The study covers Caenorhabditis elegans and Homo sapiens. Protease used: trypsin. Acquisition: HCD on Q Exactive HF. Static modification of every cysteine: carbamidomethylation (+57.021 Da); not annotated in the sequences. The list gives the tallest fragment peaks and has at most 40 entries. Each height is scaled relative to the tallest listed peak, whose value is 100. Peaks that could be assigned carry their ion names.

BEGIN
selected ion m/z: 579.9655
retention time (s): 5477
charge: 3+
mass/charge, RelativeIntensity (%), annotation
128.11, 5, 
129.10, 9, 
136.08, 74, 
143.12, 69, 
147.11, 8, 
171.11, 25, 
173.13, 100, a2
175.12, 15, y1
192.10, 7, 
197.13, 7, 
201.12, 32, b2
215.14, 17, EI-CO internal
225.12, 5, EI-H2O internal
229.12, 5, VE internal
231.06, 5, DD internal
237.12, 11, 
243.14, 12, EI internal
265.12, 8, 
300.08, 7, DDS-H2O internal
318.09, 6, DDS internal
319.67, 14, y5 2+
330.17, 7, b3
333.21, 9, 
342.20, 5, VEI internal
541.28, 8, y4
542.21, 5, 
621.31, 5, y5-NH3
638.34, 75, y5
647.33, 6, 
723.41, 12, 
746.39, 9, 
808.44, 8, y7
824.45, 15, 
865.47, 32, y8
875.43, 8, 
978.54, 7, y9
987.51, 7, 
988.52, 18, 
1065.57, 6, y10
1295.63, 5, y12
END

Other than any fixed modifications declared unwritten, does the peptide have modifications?
No modification to report.

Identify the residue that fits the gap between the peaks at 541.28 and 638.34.
The gap is 97.06, which matches proline (P), residue mass 97.05.

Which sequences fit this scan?
1) TVEIDDSLGGIPTQHR, 0.99
Probable co-eluting peptide: AVLEVIEEEK (2+), giving 147.11: y1 | 171.11: b2 | 647.33: y5 | 746.39: y6 | 875.43: y7 | 988.52: y8